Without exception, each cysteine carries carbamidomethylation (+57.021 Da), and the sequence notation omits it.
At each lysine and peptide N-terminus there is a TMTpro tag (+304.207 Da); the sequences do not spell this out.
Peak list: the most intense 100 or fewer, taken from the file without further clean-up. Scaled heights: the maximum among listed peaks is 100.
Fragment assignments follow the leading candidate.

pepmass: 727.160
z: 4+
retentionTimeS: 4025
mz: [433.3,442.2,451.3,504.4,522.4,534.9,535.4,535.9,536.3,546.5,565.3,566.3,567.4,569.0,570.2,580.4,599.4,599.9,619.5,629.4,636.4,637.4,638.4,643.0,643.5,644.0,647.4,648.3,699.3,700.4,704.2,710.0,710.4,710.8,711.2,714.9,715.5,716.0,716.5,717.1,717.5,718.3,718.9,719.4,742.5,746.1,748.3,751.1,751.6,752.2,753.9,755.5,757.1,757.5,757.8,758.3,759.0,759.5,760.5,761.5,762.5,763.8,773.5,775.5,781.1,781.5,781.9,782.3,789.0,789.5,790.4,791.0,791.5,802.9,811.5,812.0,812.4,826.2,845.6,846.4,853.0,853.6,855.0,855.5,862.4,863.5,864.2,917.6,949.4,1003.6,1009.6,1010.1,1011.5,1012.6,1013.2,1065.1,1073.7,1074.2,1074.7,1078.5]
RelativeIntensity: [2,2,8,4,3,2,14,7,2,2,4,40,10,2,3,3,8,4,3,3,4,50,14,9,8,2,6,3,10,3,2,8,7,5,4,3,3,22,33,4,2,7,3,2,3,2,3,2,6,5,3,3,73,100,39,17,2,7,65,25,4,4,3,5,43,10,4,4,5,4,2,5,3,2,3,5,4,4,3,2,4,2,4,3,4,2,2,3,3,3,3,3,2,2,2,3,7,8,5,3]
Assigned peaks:
ion	m/z
y1	451.3
y2	566.3
y3	637.4
y4²⁺	535.4
y5²⁺	599.4
y6²⁺	643.0
y13³⁺	716.5
b3	647.4
b4	760.5
y2 M+1	567.4
y3 M+1	638.4
b3 M+1	648.3
b4 M+1	761.5
Top candidate: QITIPSQEQEYSQKAN(+0.98)K 70%; QITIPSQEQEYSQ(+0.98)KANK 25%
Neutral mass: 2904.611 Da

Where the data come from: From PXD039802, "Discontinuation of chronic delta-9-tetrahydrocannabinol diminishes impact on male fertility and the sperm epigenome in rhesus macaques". Biological source: Macaca mulatta. The sample: run type: fraction series; material: seminal fluid; mixed conditions: pre-THC, moderate THC, heavy THC and post-discontinuation samples plus pooled reference. enzyme=trypsin. Which instrument? Orbitrap Fusion. Low-resolution MS/MS; allow 0.5 m/z on fragment masses.